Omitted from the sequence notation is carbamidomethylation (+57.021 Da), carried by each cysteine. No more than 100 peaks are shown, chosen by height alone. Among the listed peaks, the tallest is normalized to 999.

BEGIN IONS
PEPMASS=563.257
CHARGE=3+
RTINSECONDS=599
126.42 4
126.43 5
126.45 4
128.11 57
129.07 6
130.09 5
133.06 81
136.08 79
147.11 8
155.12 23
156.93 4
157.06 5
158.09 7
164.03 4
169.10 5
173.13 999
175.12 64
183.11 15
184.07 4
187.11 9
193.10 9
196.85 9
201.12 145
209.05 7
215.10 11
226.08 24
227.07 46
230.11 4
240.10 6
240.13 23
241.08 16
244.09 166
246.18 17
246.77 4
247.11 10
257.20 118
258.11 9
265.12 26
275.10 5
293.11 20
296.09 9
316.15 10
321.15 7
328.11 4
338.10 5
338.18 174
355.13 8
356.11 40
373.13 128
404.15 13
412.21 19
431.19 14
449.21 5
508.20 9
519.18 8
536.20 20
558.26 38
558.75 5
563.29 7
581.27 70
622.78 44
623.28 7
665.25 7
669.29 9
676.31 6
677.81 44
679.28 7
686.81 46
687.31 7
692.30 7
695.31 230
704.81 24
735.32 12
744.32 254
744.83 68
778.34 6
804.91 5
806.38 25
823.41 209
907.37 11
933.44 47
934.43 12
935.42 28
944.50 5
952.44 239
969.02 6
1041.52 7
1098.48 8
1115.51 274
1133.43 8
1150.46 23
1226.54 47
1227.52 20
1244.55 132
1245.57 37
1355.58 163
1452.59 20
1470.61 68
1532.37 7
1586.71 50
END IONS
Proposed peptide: TVDQEYEKNNEYR - 99%
Modified residues: none; Formula: C71H106N20O28; Cleavages seen: 11 of 12; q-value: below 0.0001; Species: Sordaria macrospora; Observed mass: 1686.749 Da
Peak annotations:
175.12	y1
338.18	y2
581.27	y4
695.31	y5
823.41	y6
412.21	y6++
952.44	y7
1115.51	y8
558.26	y8++
1244.55	y9
622.78	y9++
686.81	y10++
744.32	y11++
1586.71	y12
201.12	b2
316.15	b3
158.09	y1-NH3
321.15	y2-NH3
449.21	y3-H2O
806.38	y6-NH3
935.42	y7-NH3
1098.48	y8-NH3
1226.54	y9-H2O
1227.52	y9-NH3
1355.58	y10-NH3
677.81	y10-H2O++
1470.61	y11-NH3
735.32	y11-H2O++
183.11	b2-H2O
173.13	a2
187.11	internal VD-CO
215.10	internal VD
244.09	internal DQ
265.12	internal EY-CO
275.10	internal EY-H2O
293.11	internal EY
355.13	internal DQE-H2O
373.13	internal DQE
536.20	internal DQEY
136.08	Imm-Y
623.28	y9++ iso1
687.31	y10++ iso1
744.83	y11++ iso1

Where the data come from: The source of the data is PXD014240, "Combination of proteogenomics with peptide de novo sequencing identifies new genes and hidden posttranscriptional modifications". Organism: Sordaria macrospora. Enzymatic digestion was performed using trypsin.